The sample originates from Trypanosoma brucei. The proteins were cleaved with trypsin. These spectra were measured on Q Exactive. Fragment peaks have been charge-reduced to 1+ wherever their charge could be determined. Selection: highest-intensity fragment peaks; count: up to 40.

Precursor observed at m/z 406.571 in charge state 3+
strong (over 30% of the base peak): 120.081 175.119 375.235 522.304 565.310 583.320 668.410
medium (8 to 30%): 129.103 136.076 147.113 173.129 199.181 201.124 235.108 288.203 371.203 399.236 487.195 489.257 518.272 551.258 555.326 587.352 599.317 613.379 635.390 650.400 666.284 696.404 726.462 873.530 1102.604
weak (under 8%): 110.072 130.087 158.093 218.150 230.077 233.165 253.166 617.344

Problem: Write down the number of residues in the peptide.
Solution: 10 residues.

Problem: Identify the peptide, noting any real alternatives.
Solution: LREPSLFSLR
Probability: 99%
Runners-up: none

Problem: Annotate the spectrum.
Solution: 120.081 = Imm-F | 158.093 = y1-NH3 | 173.129 = internal-SL-CO | 175.119 = y1 | 201.124 = internal-SL | 235.108 = internal-FS | 253.166 = b2-NH3 | 288.203 = y2 | 375.235 = y3 | 399.236 = b3 | 522.304 = y4 | 555.326 = a5 | 565.310 = b5-H2O | 583.320 = b5 | 635.390 = y5 | 668.410 = a6 | 696.404 = b6

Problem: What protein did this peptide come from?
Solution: Glycerol-3-phosphate acyltransferase, putative (Tb10.70.4400, Q38BT6), residues 677 to 686.

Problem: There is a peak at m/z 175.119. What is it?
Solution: At m/z 175.119 the ion is y1, which denotes the last residue (R), charge 1+.